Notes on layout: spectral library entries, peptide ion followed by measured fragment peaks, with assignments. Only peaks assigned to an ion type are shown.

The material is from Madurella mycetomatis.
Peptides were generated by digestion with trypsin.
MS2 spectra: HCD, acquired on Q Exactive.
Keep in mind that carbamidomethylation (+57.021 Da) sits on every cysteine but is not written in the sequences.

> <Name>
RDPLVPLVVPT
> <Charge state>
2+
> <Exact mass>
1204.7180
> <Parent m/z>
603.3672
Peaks
183.149; 11 <PL-CO internal>
197.128; 4 <VP internal>
199.109; 7 <y2-H2O>
211.144; 17 <PL internal>
217.118; 100 <y2>
255.109; 8 <b2-NH3>
272.136; 22 <b2>
310.214; 15 <PLV internal>
339.699; 7 <b6^2+>
482.272; 8 <b4>
553.345; 15 <a5>
564.309; 8 <b5-NH3>
581.340; 60 <b5>
763.484; 32 <a7>
791.476; 52 <b7>
862.552; 50 <a8>
890.545; 55 <b8>
961.620; 88 <a9>
989.615; 13 <b9>
Confidence: 99%